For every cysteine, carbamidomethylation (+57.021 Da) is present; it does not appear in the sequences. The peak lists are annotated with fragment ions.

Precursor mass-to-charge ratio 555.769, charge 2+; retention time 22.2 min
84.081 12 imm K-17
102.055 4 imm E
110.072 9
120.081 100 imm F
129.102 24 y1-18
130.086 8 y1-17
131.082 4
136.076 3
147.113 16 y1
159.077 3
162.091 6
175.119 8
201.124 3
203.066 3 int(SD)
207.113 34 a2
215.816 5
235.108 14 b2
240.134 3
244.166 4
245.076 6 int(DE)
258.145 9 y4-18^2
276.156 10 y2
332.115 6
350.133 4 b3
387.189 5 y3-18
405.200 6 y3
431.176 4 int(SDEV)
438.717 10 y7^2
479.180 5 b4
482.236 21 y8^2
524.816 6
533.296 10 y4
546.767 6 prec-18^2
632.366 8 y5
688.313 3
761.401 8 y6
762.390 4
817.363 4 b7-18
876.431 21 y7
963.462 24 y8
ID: FSDEVKEQ[Deamidated]K (almost certain)
Formula: C48H75N11O19
Theoretical neutral mass: 1109.5241 Da
Intensity explained: 84%
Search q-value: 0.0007
From protein: Light harvesting complex protein (LHCP27, D7FKU2)
Protein's organism: Ectocarpus siliculosus
Measured neutral mass: 1109.523 Da
Order taken from the database: none

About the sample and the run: Taxonomy: Ectocarpus siliculosus. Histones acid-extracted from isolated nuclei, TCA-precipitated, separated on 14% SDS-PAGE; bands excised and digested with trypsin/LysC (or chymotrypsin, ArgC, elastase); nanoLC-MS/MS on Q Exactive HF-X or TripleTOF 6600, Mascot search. Conditions of this sample: strain: Ec32; material: histones from isolated nuclei; extract: acid-extracted histones, SDS-PAGE gel band, protease digest. The peptides come from proteins digested with trypsin. For these measurements the instrument was Q Exactive HF-X and fragmentation was done by HCD.